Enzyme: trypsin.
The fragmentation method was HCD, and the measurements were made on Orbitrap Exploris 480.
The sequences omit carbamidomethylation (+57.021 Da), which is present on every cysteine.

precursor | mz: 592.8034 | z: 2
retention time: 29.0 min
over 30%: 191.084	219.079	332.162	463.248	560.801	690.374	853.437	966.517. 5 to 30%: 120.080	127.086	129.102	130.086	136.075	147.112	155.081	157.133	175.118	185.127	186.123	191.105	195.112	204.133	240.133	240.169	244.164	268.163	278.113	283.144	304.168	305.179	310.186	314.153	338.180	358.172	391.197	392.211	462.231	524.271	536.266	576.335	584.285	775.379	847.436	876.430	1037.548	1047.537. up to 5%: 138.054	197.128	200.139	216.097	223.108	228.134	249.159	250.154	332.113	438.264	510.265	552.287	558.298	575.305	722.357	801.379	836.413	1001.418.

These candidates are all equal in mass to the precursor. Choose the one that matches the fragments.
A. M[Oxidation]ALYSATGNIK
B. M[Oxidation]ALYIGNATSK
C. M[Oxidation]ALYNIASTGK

Candidate C. Compare the matched b and y ions: 7 for A, 7 for B and 13 for C.

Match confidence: confident
Peak identities: y(1)-H2O 129.10; y(1)-NH3 130.09; immonium Y 136.08; y(1) 147.11; b(2)-CH4SO 155.08; internal-AL-CO 157.13; internal-AL 185.13; y(2)-H2O 186.12; a(2) 191.08; internal-NI-CO 200.14; y(2) 204.13; b(2) 219.08; internal-NI 228.13; b(3)-CH4SO 268.16; internal-YN 278.11; a(3) 304.17; y(3) 305.18; b(3)-H2O 314.15; b(3) 332.16; internal-LYN 391.20; y(4) 392.21; internal-ALYN 462.23; y(5) 463.25; precursor-CH4SO++ 560.80; y(6) 576.34; precursor-NH3++ 584.29; y(7) 690.37; b(6) 722.36; b(7)-H2O 775.38; y(8)-NH3 836.41; y(8) 853.44; y(9) 966.52; y(10) 1037.55